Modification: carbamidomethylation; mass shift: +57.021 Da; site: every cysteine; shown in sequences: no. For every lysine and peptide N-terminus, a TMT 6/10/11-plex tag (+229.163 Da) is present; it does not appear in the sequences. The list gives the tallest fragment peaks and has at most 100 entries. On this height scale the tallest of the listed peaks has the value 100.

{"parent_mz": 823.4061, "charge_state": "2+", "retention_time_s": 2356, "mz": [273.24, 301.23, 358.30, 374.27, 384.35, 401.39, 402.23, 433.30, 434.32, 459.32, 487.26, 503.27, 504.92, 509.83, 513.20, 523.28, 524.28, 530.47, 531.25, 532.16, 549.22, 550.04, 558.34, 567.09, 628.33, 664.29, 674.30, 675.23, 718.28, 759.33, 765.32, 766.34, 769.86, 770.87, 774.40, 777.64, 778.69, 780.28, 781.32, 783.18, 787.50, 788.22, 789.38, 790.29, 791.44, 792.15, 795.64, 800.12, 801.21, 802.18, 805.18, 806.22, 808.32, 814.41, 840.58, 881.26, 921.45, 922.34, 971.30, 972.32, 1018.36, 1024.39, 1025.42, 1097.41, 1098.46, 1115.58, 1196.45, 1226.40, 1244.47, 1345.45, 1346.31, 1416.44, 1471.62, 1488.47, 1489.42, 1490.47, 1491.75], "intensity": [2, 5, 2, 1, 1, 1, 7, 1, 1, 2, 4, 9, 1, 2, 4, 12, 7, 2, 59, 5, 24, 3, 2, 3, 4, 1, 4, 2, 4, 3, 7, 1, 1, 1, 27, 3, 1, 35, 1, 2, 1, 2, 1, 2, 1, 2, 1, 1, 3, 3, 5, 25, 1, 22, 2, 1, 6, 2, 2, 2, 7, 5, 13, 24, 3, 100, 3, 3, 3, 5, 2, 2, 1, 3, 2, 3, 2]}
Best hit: ATEPPPCDVSTSR - 99%
Molecular formula: C65[13C]4H113N18[15N]O25S
Calculated monoisotopic mass: 1644.7980 Da
Mass error: -0.2 ppm
Matched intensity: 61%
Cleavages seen: 7 of 12
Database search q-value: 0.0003
Protein match: Transmembrane 7 superfamily member 3 (Tm7sf3, Q9CRG1)
Position in protein: 169-181
Precursor neutral mass: 1644.798 Da
Residues whose order the peaks leave open: P6-D8, S10-R13
Annotated peaks: 273.24: a1+, 301.23: b1+, 402.23: b2+, 503.27: a3+, 513.20: b3-H2O+, 531.25: b3+, 549.22: y5+, 550.04: y5+ isotope, 558.34: y10++, 628.33: b4+, 806.22: y7-H2O+, 814.41: parent-H2O++, 921.45: y8+, 922.34: y8+ isotope, 1018.36: y9+, 1097.41: b8+, 1115.58: y10+, 1196.45: b9+, 1226.40: y11-H2O+, 1244.47: y11+, 1345.45: y12+, 1346.31: y12+ isotope

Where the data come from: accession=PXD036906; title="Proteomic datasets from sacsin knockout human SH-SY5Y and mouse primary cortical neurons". Organism of origin: Mus musculus. Digestion of the proteins employed trypsin. Ions fragmented via CID. MS2 resolution: low (0.5 m/z tolerance).